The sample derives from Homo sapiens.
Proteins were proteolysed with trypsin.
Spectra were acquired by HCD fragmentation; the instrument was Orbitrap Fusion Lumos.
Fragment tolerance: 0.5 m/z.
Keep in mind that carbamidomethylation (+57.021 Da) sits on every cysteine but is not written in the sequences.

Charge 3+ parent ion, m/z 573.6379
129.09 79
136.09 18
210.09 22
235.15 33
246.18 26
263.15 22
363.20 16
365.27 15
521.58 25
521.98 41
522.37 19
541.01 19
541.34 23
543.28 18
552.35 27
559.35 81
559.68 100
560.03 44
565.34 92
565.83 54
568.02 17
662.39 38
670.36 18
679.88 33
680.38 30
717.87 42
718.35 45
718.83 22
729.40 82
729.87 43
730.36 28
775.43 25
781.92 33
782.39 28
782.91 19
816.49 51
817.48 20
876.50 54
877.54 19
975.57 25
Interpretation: [+43.0058]-IKEENFVSPKEEVK
Reliability: 35%
Other possibilities: none found
Neutral mass: 1717.892 Da
Identified fragments: 129.09 [a1 or y1-H2O], 246.18 [y2], 365.27 [y6++], 521.98 [y13+++], 543.28 [b4], 568.02 [precursor-H2O+++], 718.35 [y12++], 729.40 [y6], 781.92 [y13++], 816.49 [y7], 817.48 [y7 iso1]